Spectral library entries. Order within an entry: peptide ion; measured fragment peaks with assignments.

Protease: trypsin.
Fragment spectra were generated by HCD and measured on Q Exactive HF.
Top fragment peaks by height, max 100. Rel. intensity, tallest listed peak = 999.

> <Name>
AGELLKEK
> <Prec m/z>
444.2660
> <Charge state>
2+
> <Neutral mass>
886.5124
mass/charge, rel. int., label
100.076, 14, 
101.071, 41, a2
102.055, 90, immonium E
104.071, 36, 
109.029, 16, 
110.072, 66, 
112.051, 15, 
112.076, 14, 
114.066, 14, 
114.103, 17, 
115.087, 32, 
116.071, 41, 
120.081, 56, 
122.081, 43, 
126.055, 14, 
127.039, 36, 
128.071, 18, 
128.082, 14, 
129.066, 116, b2
129.102, 228, y1-H2O
130.050, 21, 
130.086, 74, y1-NH3
136.062, 16, 
136.076, 49, 
138.055, 18, 
140.071, 14, 
142.086, 20, 
143.118, 30, 
144.102, 14, 
145.050, 16, 
147.113, 91, y1
149.045, 94, 
155.082, 16, 
156.077, 17, 
157.097, 19, 
157.134, 28, 
158.092, 25, 
159.077, 38, 
167.056, 145, 
171.113, 16, 
173.092, 18, 
173.129, 19, 
175.119, 91, 
180.066, 14, 
184.073, 14, 
185.129, 36, 
187.072, 64, 
187.108, 29, 
187.144, 31, 
194.045, 15, 
194.081, 30, 
197.129, 29, 
201.123, 21, 
212.103, 13, 
213.087, 15, 
215.139, 19, 
223.064, 27, 
225.043, 40, 
226.118, 14, 
228.135, 15, 
230.114, 18, a3
240.134, 19, 
242.186, 27, 
243.134, 23, 
246.156, 14, 
251.068, 69, 
255.084, 14, 
258.108, 93, b3
258.145, 35, y2-H2O
260.197, 32, 
270.103, 19, 
276.155, 43, y2
281.113, 14, 
282.097, 20, 
282.133, 26, 
282.181, 36, 
300.156, 22, int. GEL
302.056, 20, 
315.713, 16, y5^2
324.987, 22, 
341.018, 185, 
342.997, 42, 
359.028, 999, 
371.192, 25, b4
371.229, 66, y6-H2O^2
379.757, 18, 
380.233, 14, y6^2
386.240, 20, y3-H2O
404.250, 52, y3
408.164, 15, 
408.745, 70, y7^2
426.151, 13, 
426.187, 37, 
426.223, 30, 
429.089, 28, 
484.313, 17, int. ELLK
517.334, 96, y4
630.418, 100, y5
759.461, 29, y6
816.483, 47, y7
Certainty: 0.99

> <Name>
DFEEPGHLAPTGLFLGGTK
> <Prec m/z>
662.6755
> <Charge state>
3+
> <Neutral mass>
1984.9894
mass/charge, rel. int., label
101.072, 43, 
102.056, 58, immonium E
104.071, 57, 
110.072, 208, immonium H
115.087, 43, 
120.081, 468, immonium F
122.082, 47, 
127.087, 98, 
129.103, 193, y1-H2O
130.087, 134, y1-NH3
136.076, 138, 
141.102, 241, 
142.087, 45, 
143.118, 69, 
147.113, 206, y1
157.134, 74, 
169.097, 323, 
171.113, 62, 
173.129, 51, 
175.087, 68, 
175.119, 140, 
183.150, 44, 
185.129, 65, 
185.165, 102, 
186.124, 999, 
187.108, 167, 
197.092, 43, 
199.181, 47, 
201.124, 160, 
202.083, 38, 
203.066, 39, 
213.160, 59, 
214.119, 291, 
215.103, 66, 
215.139, 52, 
217.097, 38, 
228.171, 104, 
229.119, 49, 
230.077, 275, 
235.108, 750, a2
240.134, 43, 
242.150, 38, 
246.181, 204, 
248.161, 49, y2
251.068, 72, 
259.093, 42, 
263.103, 152, b2
284.124, 207, int. EPG
292.141, 87, int. PGH
298.140, 41, 
301.151, 50, 
302.135, 92, 
311.135, 41, 
312.119, 42, 
316.166, 130, 
328.187, 58, 
329.146, 447, 
339.130, 72, 
355.162, 39, 
362.204, 72, y4
387.202, 38, 
387.239, 54, 
392.146, 47, b3
405.225, 56, int. PGHL
415.234, 77, 
442.230, 64, 
443.189, 79, 
475.288, 79, y5
476.262, 105, int. PGHLA
486.271, 46, 
546.310, 49, 
588.336, 51, 
600.299, 57, 
622.356, 71, y6
630.354, 265, 
644.316, 55, 
644.367, 41, 
659.373, 123, 
665.873, 67, 
672.372, 45, 
733.411, 68, y15^2
781.408, 48, 
792.461, 62, y8
845.473, 137, 
851.440, 39, 
852.445, 51, 
893.510, 48, y9
922.481, 38, 
923.481, 113, 
944.542, 78, 
972.552, 38, y10-H2O
990.562, 194, y10
1014.526, 57, 
1022.550, 53, 
1061.599, 117, y11
1091.609, 84, 
1162.644, 39, 
1174.682, 46, y12
1259.700, 222, 
1330.738, 68, 
Certainty: 0.99

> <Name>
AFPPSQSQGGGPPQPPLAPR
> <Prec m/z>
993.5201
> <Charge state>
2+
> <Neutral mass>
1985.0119
mass/charge, rel. int., label
101.072, 15, immonium Q
110.072, 18, 
115.087, 10, 
120.081, 28, immonium F
126.055, 17, 
127.039, 12, 
129.103, 14, 
136.076, 19, 
175.119, 46, y1
191.118, 34, a2
195.113, 13, int. PP
216.098, 13, int. SQ
219.113, 35, b2
226.119, 16, int. PQ
255.146, 12, y2-NH3
272.172, 104, y2
282.145, 36, int. PPS
313.151, 10, int. PSQ
316.166, 11, b3
323.172, 11, int. PPQ
343.209, 46, y3
379.234, 12, int. PPLA
392.193, 13, 
410.204, 48, int. PPSQ
497.236, 22, int. PPSQS
553.347, 25, y5
625.295, 22, int. PPSQSQ
628.309, 10, b6
633.372, 13, y6-NH3
650.399, 224, y6
796.359, 17, 
835.935, 27, y17^2
875.457, 27, y18-H2O^2
875.512, 16, y8
875.951, 51, y18-NH3^2
884.461, 768, y18^2
884.961, 999, y18^2 iso1
972.563, 69, y9
1029.585, 23, y10
1086.606, 23, y11
1118.523, 34, 
1143.628, 60, y12
1271.687, 16, y13
1358.719, 32, y14
1670.862, 23, y17
Certainty: 0.99